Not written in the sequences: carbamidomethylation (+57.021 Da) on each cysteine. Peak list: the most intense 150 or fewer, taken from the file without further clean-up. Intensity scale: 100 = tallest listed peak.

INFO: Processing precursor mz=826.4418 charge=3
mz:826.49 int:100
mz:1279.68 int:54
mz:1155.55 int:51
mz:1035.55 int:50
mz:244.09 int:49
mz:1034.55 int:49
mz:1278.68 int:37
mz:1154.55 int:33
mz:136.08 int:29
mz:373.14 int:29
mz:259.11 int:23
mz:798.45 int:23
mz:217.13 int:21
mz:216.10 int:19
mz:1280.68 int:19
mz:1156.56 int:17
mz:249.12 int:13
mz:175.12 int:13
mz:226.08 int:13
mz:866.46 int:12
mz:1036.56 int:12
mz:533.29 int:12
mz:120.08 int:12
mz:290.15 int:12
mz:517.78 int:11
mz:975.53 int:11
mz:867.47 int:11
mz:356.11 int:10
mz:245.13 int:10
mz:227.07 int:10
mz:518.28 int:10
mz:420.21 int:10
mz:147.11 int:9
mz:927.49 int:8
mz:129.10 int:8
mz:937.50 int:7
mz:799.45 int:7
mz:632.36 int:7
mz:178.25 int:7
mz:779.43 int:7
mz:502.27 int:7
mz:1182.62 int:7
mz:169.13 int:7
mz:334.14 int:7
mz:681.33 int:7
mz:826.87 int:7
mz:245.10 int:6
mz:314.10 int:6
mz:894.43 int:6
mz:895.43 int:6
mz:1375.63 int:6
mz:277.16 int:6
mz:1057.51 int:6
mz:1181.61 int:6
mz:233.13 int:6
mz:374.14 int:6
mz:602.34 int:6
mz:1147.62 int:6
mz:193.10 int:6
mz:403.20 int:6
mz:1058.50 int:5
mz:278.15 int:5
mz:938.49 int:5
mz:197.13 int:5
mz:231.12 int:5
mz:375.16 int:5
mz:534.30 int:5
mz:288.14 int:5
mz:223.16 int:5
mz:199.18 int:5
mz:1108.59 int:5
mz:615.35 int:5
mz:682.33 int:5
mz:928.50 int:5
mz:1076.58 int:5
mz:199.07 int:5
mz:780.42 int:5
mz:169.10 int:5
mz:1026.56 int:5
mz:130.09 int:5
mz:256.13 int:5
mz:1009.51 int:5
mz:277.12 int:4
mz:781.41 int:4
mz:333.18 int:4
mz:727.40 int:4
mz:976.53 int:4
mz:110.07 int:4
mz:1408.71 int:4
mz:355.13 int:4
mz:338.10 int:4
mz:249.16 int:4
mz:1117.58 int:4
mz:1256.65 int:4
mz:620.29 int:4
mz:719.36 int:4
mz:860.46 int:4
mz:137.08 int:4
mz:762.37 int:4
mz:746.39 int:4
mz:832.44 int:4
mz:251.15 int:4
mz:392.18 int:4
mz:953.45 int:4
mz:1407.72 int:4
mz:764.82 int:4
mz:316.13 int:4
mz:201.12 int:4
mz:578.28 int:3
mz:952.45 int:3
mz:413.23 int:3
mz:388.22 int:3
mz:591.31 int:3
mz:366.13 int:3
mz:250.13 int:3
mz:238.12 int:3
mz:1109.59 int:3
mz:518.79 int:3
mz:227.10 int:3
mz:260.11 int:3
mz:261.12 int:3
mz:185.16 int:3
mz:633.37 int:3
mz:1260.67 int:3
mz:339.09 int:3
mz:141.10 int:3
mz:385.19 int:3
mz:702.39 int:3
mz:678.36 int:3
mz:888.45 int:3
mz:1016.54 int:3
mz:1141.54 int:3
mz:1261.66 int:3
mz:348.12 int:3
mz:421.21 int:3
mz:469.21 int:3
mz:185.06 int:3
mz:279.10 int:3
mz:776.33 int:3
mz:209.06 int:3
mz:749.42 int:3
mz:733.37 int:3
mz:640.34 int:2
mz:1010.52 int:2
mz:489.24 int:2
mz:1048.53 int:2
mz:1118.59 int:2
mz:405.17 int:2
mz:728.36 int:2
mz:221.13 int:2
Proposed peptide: YLLPAHGQEVITEVEPVLEANR, probability 90%
Mods: none; Chemical formula: C111H177N29O35; Calculated monoisotopic mass: 2476.2962 Da; Share of listed intensity explained: 11%; Cleavages seen: 10 of 21; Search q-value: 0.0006
Identified fragments:
y1 175.12
y4 489.24
y4(2+) 245.13
y7 798.45
y8 927.49
y9 1026.56
y11 1256.65
b2 277.16
b9 1009.51
b10 1108.59
b17(2+) 938.49
a2 249.16
imm(H) 110.07
imm(Y) 136.08
imm(Y)+i 137.08
y7+i 799.45
y8+i 928.50
b9+i 1010.52
b10+i 1109.59
Probable second peptide in the scan: NEEPFPASFVLSGEK, charge 2, m/z 825.91; its peaks: y1 147.11, b2 244.09, y3 333.18, b3 373.14, y4 420.21, y5 533.29, y6 632.36, y7 779.43, y8 866.46, y9 937.50, y10 1034.55, y12 1278.68, y13 1407.72

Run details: The specimen is from Moorella thermoacetica ATCC 39073. Protein digestion was performed with trypsin. MS instrument: Orbitrap Fusion Lumos | fragmentation: HCD.